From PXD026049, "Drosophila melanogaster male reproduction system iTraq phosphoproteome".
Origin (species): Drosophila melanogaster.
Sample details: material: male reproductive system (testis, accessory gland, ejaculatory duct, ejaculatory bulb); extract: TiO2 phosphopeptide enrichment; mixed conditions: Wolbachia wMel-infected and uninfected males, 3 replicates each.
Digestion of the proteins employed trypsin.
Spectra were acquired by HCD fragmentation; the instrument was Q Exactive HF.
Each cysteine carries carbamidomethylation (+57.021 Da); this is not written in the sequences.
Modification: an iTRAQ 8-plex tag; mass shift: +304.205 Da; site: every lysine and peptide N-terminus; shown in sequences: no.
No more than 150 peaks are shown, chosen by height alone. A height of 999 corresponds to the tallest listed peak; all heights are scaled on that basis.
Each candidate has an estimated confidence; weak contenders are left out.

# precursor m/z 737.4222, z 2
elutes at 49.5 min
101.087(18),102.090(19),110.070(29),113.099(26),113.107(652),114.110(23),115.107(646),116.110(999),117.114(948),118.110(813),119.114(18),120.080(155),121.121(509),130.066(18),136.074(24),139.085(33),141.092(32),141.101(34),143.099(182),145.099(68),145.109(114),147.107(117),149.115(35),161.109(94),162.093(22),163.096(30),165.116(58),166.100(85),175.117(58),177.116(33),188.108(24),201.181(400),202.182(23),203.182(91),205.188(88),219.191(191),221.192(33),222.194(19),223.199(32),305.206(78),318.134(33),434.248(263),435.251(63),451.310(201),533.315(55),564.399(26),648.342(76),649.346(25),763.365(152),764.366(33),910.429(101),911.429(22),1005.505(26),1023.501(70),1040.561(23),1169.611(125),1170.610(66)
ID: EVDDFLK - 99%
PTMs: only the fixed ones
Mass error: -2.6 ppm
Matched intensity: 70%
Order taken from the database: none
Matched peaks:
- 113.107: reporter ion
- 114.110: reporter ion
- 115.107: reporter ion
- 116.110: reporter ion
- 117.114: reporter ion
- 118.110: reporter ion
- 119.114: reporter ion
- 121.121: reporter ion
- 305.206: cleaved tag
- 434.248: b1
- 435.251: b1 isotope
- 451.310: y1
- 533.315: b2
- 564.399: y2
- 648.342: b3
- 649.346: b3 isotope
- 763.365: b4
- 764.366: b4 isotope
- 910.429: b5
- 911.429: b5 isotope
- 1005.505: b6-H2O
- 1023.501: b6